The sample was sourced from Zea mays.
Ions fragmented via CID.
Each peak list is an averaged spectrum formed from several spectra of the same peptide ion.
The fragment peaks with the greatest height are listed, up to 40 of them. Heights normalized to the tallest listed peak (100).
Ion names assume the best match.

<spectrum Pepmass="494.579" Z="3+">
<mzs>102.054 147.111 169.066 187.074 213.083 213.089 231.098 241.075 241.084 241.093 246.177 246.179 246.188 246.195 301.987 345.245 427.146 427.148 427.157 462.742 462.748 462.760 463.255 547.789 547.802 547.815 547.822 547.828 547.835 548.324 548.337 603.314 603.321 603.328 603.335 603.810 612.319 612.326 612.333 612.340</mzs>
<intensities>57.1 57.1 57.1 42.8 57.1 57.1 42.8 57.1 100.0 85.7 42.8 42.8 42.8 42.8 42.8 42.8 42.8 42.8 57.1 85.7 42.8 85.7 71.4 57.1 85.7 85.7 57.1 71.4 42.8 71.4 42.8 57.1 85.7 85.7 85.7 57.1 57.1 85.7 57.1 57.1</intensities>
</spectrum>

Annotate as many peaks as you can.
| m/z | ion |
|---|---|
| 241.084 | b2-H2O |
| 547.802 | y10^2 |
| 612.326 | y11^2 |
| 102.054 | a1 |
| 147.111 | y1 |
| 603.314 | y11-H2O^2 |
| 603.810 | y11-NH3^2 |
| 231.098 | a2 |
| 246.179 | y2 |
| 345.245 | y3 |
| 427.146 | b4-H2O |
| 462.748 | y8^2 |

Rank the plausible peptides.
EEEGLNDHNVVVK (0.99)

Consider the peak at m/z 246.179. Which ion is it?
The ion y2 accounts for m/z 246.179: the last 2 residues (VK), charge 1+.